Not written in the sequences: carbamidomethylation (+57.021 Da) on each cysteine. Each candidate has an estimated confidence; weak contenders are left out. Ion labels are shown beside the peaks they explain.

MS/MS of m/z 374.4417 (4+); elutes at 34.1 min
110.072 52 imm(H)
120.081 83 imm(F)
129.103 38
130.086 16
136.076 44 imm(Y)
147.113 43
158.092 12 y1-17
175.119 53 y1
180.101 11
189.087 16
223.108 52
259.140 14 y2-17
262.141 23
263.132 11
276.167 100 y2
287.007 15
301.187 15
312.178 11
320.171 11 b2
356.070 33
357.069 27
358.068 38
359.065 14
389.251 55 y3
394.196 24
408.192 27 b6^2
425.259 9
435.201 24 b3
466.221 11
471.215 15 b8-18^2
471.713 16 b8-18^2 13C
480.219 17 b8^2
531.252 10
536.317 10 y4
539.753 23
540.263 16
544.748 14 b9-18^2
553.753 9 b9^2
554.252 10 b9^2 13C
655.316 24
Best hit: RYDKDHSGFLTR
How sure: 0.99
Mods: none | Precursor mass error: +0.1 ppm | Intensity explained: 54% | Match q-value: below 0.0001 | From protein: EF-hand domain-containing protein (DPMN_067769, A0A9D3YXX2) | Neutral mass: 1493.738 Da

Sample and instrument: organism=Dreissena rostriformis bugensis. Enzymatic digestion was performed using trypsin. MS/MS acquired on Q Exactive HF-X.